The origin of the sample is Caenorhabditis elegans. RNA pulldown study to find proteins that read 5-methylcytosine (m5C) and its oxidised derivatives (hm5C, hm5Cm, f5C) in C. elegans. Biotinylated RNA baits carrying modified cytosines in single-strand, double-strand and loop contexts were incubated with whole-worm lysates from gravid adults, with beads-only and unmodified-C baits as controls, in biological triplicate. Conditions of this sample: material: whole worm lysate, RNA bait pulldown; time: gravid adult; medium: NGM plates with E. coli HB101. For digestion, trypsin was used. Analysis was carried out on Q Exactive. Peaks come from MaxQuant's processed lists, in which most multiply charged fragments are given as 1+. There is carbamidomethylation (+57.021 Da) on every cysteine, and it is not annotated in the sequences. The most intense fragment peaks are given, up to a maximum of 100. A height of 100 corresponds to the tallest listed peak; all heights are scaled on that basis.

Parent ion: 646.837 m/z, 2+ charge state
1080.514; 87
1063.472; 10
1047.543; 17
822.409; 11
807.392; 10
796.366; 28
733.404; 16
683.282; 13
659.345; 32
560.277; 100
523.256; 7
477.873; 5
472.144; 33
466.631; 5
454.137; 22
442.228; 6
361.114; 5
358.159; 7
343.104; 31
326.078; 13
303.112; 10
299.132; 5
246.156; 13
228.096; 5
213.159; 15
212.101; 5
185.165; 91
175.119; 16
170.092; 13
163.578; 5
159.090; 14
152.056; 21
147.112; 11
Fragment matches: 147.112 = y1 +K, 523.256 = y4 +NFD, 683.282 = y5 +C, 796.366 = y6 +L, 1080.514 = y9 +GNI, 213.159 = b2 +IV, 185.165 = a2
Proposed peptides: {"IVGNILCNFDK": "very strong, 99%"}
Modified residues: only the fixed ones | Molecular formula: C57H93N15O17S | Explained intensity: 37% | Backbone bonds with an ion: 5 of 10 | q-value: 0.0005 | Protein: TransThyretin-Related family domain (CELE_D1086.17, A4UVL1) | Position in protein: 71-81 | Observed mass: 1291.659 Da